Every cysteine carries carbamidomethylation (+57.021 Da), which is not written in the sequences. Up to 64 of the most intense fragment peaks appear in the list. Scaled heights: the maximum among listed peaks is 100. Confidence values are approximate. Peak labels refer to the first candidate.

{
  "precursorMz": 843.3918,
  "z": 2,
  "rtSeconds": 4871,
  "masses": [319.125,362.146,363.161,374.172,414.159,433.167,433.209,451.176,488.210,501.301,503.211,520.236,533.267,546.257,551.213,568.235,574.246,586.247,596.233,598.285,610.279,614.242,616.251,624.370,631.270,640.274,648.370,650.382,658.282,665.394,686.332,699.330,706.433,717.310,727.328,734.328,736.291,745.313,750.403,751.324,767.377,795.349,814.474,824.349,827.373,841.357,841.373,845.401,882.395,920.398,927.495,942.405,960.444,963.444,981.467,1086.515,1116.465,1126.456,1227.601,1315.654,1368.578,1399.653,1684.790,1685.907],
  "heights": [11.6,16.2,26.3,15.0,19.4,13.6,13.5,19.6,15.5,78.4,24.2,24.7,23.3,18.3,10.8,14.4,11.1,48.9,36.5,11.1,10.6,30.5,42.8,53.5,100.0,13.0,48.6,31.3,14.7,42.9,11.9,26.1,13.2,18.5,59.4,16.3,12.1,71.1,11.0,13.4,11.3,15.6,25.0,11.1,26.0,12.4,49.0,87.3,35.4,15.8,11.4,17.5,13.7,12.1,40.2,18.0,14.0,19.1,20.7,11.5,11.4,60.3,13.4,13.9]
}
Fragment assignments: 845.401: y7, 451.176: b4, 614.242: b5 +Y, 727.328: b6 +I, 841.373: b7 +N, 942.405: y8-NH3, 433.167: b4-H2O, 596.233: b5-H2O, 824.349: b7-NH3, 920.398: b8-H2O, 586.247: a5, 699.330: a6, 374.172: internal-PFE, 488.210: internal-NPFE, 503.211: internal-PFEE, 631.270: internal-PFEEQ
Proposed peptide: AEYSYINPFEEQPV [0.90]
Mods: none
Elemental formula: C78H108N16O26
Intensity explained: 34%
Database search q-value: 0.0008
From protein: A disintegrin and metalloproteinase with thrombospondin motifs 13 isoform X1 (adamts13, A0A6P6MU80)
Precursor neutral mass: 1684.769 Da

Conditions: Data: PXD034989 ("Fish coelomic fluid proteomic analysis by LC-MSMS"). The peptides result from digestion with trypsin. Measured on timsTOF Pro.